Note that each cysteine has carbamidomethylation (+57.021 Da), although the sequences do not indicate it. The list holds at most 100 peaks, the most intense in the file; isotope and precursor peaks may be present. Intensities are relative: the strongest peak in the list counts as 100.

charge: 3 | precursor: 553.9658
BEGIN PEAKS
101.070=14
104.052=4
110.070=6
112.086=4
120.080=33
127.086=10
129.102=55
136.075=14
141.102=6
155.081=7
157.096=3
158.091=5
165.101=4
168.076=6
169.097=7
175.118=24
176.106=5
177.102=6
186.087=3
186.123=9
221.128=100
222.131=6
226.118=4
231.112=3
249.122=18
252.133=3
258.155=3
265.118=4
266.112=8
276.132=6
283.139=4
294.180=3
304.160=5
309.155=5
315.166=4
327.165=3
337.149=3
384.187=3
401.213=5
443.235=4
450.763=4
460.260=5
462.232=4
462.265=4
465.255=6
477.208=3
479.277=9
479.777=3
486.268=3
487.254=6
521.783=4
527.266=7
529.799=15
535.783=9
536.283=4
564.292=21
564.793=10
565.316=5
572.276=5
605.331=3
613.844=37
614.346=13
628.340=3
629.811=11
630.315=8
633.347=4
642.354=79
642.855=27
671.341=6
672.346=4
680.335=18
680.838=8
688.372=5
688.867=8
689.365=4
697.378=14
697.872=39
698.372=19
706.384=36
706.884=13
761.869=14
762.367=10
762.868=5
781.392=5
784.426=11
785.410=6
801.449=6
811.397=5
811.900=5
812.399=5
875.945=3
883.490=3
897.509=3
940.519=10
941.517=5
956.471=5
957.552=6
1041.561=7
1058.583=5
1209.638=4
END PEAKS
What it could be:
- TFQGPATGVIVERER: 0.99
Modified residues: none; Mass error: +0.9 ppm; From protein: Ribulose bisphosphate carboxylase large chain (rbcL, Q9TK52); Taxon: Phaeodactylum tricornutum; Order taken from the database: T1-F2, V11-E12
Peak labels: {"221.128": "a2", "642.354": "y12 2+", "129.102": "internal GV-CO", "697.872": "y13-NH3 2+", "613.844": "y11 2+", "706.384": "y13 2+", "120.080": "imm(F)", "642.855": "y12 2+ isotope", "175.118": "y1", "698.372": "y13-NH3 2+ isotope", "249.122": "b2", "529.799": "y9 2+", "101.070": "imm(Q)", "697.378": "y13-H2O 2+", "706.884": "y13 2+ isotope", "614.346": "y11 2+ isotope", "784.426": "y6-NH3", "940.519": "y8-NH3", "127.086": "internal GP-CO", "479.277": "y8 2+", "1041.561": "y9-NH3", "155.081": "internal GP", "169.097": "internal PA", "671.341": "y5-NH3", "141.102": "internal PA-CO", "276.132": "internal FQ", "222.131": "a2 isotope", "957.552": "y8", "801.449": "y6", "572.276": "y4-NH3", "460.260": "y3", "1058.583": "y9", "158.091": "y1-NH3", "941.517": "y8-NH3 isotope", "688.372": "y5", "565.316": "y10 2+", "304.160": "y2", "443.235": "y3-NH3", "450.763": "y7 2+", "672.346": "y5-NH3 isotope", "633.347": "y12-H2O 2+", "283.139": "internal QGP", "226.118": "internal GPA", "112.086": "imm(R-NH3)", "479.777": "y8 2+ isotope", "327.165": "internal GPAT", "231.112": "b2-H2O", "186.087": "internal QG", "883.490": "y7-NH3", "157.096": "internal GV", "605.331": "y11-NH3 2+"}

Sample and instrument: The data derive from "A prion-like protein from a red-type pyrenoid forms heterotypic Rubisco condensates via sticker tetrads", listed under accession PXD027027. This sample is of Phaeodactylum tricornutum CCAP 1055/1 origin. Sample conditions: strain: CCAP 1055/1; material: cells, soluble lysate fraction; extract: anti-Rubisco co-immunoprecipitation; treatment: DSP crosslinking. Proteolysis: trypsin. Instrument: Q Exactive, HCD.